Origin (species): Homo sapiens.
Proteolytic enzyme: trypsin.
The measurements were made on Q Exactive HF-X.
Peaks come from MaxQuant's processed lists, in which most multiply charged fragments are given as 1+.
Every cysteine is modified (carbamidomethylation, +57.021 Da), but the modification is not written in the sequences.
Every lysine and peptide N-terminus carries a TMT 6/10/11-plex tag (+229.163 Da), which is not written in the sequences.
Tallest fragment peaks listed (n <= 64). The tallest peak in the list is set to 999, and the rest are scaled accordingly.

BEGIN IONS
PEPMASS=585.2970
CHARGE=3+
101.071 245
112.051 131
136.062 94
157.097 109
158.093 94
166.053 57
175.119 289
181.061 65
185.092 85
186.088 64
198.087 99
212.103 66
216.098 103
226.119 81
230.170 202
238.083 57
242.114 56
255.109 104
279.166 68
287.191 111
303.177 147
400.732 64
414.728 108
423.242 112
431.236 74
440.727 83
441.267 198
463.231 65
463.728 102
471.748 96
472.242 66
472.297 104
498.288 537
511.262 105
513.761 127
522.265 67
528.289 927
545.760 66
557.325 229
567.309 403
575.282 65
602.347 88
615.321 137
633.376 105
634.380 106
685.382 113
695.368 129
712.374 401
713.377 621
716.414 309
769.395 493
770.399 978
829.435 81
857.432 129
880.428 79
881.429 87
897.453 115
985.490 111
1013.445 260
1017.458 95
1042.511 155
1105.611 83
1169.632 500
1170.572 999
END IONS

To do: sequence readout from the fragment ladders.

Precursor (3+) at m/z 585.2970: neutral mass 1752.869 Da.

y ions in order from the C-terminus, measured from water plus a proton (19.018):
y1 175.119: +156.101 = R
y 303.177: +128.058 = a gap that could be Q, or A + G
y 431.236: +128.059 = Q
y 528.289: +97.053 = P
y 615.321: +87.032 = S
y 712.374: +97.053 = P
y 769.395: +57.021 = G
y 897.453: +128.058 = Q
From the final y ion to the whole peptide (MH+): 856.42 = an unresolved gap

In the b series, reading runs from the N-terminus and begins at a proton (1.007):
b1 287.191: +286.184 = G with the terminal +229.16
b3 441.267: +154.076 = a gap that could be G + P
b4 498.288: +57.021 = G
b6 713.377: +215.089 = a gap that could be N + T, or Q + S
b7 770.399: +57.022 = G
b8 857.432: +87.033 = S
b9 985.490: +128.058 = Q
b10 1042.511: +57.021 = G

The steps fix G{154.076}G{215.089}GSQGPSPQ{128.058}R, where a mass stands for residues that they leave open.

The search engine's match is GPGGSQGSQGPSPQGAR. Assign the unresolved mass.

The gap of 154.076 is PG, calculated 154.074.
The gap of 215.089 is SQ, calculated 215.091.
The gap of 128.058 is GA, calculated 128.059.
Calculated mass 1752.871 Da; observed 1752.869 Da.

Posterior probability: 99%
Annotated peaks: y1+ 175.119, y3+ 303.177, y4+ 431.236, y5+ 528.289, y6+ 615.321, y7+ 712.374, y8+ 769.395, y9+ 897.453, b1+ 287.191, b3+ 441.267, b4+ 498.288, b6+ 713.377, b7+ 770.399, b8+ 857.432, b9+ 985.490, b10+ 1042.511, y1-NH3+ 158.093, y5-NH3+ 511.262, y9-NH3+ 880.428, b5-H2O+ 567.309, b6-H2O+ 695.368, a6+ 685.382, a8+ 829.435, internal PS-CO 157.097, internal PS 185.092, internal QG 186.088, internal SQ-H2O 198.087, internal PGG 212.103, internal SQ 216.098, internal PQ 226.119, internal GPS 242.114, imm. Q 101.071, intact tag 230.170, y9-NH3+ iso1 881.429